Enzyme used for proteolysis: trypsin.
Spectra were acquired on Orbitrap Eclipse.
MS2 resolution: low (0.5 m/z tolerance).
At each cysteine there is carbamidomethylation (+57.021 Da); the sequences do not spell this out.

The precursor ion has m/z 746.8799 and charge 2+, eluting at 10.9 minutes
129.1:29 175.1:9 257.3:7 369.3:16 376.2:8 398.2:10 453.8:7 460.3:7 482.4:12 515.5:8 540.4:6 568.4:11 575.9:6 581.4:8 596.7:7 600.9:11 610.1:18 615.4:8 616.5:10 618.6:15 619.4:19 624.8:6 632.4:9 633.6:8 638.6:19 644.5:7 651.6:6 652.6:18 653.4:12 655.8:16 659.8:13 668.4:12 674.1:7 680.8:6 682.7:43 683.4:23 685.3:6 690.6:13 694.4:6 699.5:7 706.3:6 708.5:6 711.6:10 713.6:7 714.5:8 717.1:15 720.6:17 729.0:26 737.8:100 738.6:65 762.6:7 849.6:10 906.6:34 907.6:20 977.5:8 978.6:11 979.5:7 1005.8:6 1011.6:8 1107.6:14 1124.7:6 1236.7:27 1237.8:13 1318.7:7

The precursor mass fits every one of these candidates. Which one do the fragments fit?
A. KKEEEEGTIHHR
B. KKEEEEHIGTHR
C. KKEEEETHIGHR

C, peptide KKEEEETHIGHR.

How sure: 99%
Identified fragments:
175.1 y1
482.4 y4
619.4 y5
720.6 y6
849.6 y7
978.6 y8
1107.6 y9
1236.7 y10
682.7 y11^2
257.3 b2
515.5 b4
644.5 b5
1011.6 b8
1124.7 b9
1318.7 b11
610.1 y10-18^2
674.1 y11-18^2
616.5 a5
369.3 y3 or b3-17
737.8 precursor-18^2
979.5 y8+i
1237.8 y10+i